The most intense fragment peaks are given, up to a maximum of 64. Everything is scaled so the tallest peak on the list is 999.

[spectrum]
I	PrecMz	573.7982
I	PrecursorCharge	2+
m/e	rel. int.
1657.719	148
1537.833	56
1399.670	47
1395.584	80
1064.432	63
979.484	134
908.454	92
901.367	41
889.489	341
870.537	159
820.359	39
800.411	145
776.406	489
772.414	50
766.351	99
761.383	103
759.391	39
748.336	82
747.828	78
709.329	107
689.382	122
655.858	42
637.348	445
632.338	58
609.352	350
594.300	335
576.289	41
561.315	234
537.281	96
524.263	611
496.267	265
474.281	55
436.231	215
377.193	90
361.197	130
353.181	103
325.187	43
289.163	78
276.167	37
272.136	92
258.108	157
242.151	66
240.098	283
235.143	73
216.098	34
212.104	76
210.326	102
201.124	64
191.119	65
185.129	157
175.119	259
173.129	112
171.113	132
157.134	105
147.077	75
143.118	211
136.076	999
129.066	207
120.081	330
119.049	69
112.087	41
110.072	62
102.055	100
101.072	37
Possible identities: {"EQLSQSLWR": "almost certain"}
Modified residues: none
Elemental formula: C50H79N15O16
Calculated monoisotopic mass: 1145.5829 Da
Mass error: -0.9 ppm
Share of listed intensity explained: 23%
Source protein: Bifunctional cytochrome P450/NADPH--P450 reductase 2 (cypB, O08336)
Location: 25-33
Species: Bacillus subtilis
Precursor neutral mass: 1145.582 Da
Order not shown by the fragments: E1-Q2, S4-Q5
Annotated peaks: immonium Q = 101.07 | a1 = 102.06 | immonium R-NH3 = 112.09 | y1 = 175.12 | b2-H2O = 240.10 | b2 = 258.11 | b3-H2O = 353.18 | y2 = 361.20 | y3 = 474.28 | y4 = 561.32 | y6 = 776.41 | y7 = 889.49

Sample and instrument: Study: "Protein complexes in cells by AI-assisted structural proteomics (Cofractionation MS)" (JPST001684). The origin of the sample is Bacillus subtilis subsp. subtilis str. 168. The sample: strain: 168. The proteins were cleaved with trypsin. Instrument = Q Exactive.